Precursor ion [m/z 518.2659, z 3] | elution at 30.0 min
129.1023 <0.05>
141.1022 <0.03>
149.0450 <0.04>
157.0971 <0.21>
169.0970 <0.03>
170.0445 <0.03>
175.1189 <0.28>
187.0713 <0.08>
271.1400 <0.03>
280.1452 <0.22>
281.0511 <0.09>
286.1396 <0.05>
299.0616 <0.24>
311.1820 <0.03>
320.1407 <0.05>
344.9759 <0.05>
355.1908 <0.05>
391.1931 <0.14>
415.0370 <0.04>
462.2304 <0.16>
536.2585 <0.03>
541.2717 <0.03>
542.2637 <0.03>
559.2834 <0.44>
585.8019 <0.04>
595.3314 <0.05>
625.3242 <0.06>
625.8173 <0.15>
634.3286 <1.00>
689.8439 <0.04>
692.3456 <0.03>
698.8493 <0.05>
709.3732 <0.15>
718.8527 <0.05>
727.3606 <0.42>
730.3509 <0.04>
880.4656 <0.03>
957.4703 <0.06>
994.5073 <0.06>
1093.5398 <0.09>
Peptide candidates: {"VGEPGRGGLGNPATDR": "very high"}
PTMs: none
Monoisotopic mass: 1551.7754 Da
Mass error: +0.3 ppm
Matched intensity: 80%
Protein: U5 small nuclear ribonucleoprotein TSSC4 (TSSC4, Q9Y5U2)
Measured neutral mass: 1551.776 Da
Order taken from the database: G5-R6, G7-L9, T14-D15
Annotated peaks: 634.3286 -> y13(2+), 559.2834 -> y5, 727.3606 -> y15(2+), 175.1189 -> y1, 280.1452 -> y5(2+), 157.0971 -> b2, 462.2304 -> y4, 625.8173 -> y13-NH3(2+), 391.1931 -> y3, 187.0713 -> int GE, 994.5073 -> b11, 625.3242 -> y13-H2O(2+), 957.4703 -> y10, 698.8493 -> y14(2+), 129.1023 -> a2, 286.1396 -> b3, 718.8527 -> y15-NH3(2+), 585.8019 -> y12(2+), 730.3509 -> y7, 689.8439 -> b15(2+), 271.1400 -> y5-H2O(2+), 311.1820 -> int PGR, 169.0970 -> int PA, 141.1022 -> int PA-CO, 880.4656 -> b10, 541.2717 -> y5-H2O, 692.3456 -> b8-H2O

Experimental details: Taxonomy: Homo sapiens. Proteins were subjected to digestion with trypsin. Peptides were fragmented with HCD.